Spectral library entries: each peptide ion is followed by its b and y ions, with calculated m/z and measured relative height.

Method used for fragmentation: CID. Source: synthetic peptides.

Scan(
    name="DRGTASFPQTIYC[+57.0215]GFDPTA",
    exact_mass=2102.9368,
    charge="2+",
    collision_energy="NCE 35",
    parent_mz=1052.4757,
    msms={
    403.182: (0.070, "y4"),
    430.204: (0.020, "b4"),
    480.730: (0.010, "b9^2+"),
    501.242: (0.050, "b5"),
    550.251: (0.010, "y5"),
    588.274: (0.080, "b6"),
    607.272: (0.030, "y6"),
    735.342: (0.810, "b7"),
    749.343: (0.030, "b13^2+"),
    767.303: (0.190, "y7"),
    777.854: (0.010, "b14^2+"),
    832.395: (0.030, "b8"),
    851.388: (0.030, "b15^2+"),
    908.902: (0.080, "b16^2+"),
    930.366: (0.710, "y8"),
    957.428: (0.050, "b17^2+"),
    960.453: (0.130, "b9"),
    994.962: (0.080, "y18^2+"),
    1007.952: (0.190, "b18^2+"),
    1043.450: (0.160, "y9"),
    1061.501: (0.060, "b10"),
    1144.498: (0.070, "y10"),
    1174.585: (1.000, "b11"),
    1272.557: (0.020, "y11"),
    1337.648: (0.330, "b12"),
    1369.609: (0.700, "y12"),
    1497.679: (0.130, "b13"),
    1516.678: (0.090, "y13"),
    1554.701: (0.020, "b14"),
    1603.710: (0.060, "y14"),
    1674.747: (0.020, "y15"),
    1701.769: (0.160, "b15"),
    1816.796: (0.330, "b16"),
    1832.816: (0.020, "y17")
}
)

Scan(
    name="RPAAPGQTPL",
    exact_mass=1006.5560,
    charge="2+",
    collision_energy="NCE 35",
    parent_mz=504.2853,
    msms={
    229.155: (0.760, "y2"),
    254.161: (0.020, "b2"),
    325.198: (0.020, "b3"),
    330.202: (0.150, "y3"),
    390.212: (0.080, "b8^2+"),
    396.235: (0.260, "b4"),
    438.738: (0.060, "b9^2+"),
    612.335: (0.240, "y6"),
    678.368: (0.160, "b7"),
    683.372: (0.030, "y7"),
    754.409: (0.010, "y8"),
    779.416: (1.000, "b8")
}
)

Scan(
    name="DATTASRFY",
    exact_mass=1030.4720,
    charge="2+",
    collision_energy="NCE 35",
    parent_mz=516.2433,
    msms={
    182.081: (0.360, "y1"),
    187.071: (0.120, "b2"),
    286.645: (0.060, "y4^2+"),
    288.119: (0.260, "b3"),
    329.150: (0.460, "y2"),
    352.172: (0.060, "b7^2+"),
    372.687: (0.020, "y6^2+"),
    389.167: (0.120, "b4"),
    423.211: (0.500, "y7^2+"),
    425.706: (0.180, "b8^2+"),
    458.730: (0.120, "y8^2+"),
    460.204: (0.420, "b5"),
    485.251: (0.440, "y3"),
    547.236: (0.100, "b6"),
    572.283: (0.980, "y4"),
    643.320: (0.620, "y5"),
    703.337: (0.580, "b7"),
    744.367: (0.600, "y6"),
    845.415: (0.240, "y7"),
    850.405: (1.000, "b8")
}
)

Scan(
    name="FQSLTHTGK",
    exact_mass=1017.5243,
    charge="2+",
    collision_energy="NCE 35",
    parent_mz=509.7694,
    msms={
    204.134: (0.020, "y2"),
    276.134: (0.300, "b2"),
    305.182: (0.060, "y3"),
    363.166: (0.110, "b3"),
    372.206: (0.030, "y7^2+"),
    436.717: (0.060, "b8^2+"),
    442.241: (0.060, "y4"),
    476.250: (0.010, "b4"),
    543.289: (0.130, "y5"),
    656.373: (0.130, "y6"),
    714.357: (0.050, "b6"),
    743.405: (1.000, "y7"),
    815.405: (0.040, "b7"),
    871.463: (0.020, "y8"),
    872.426: (0.030, "b8")
}
)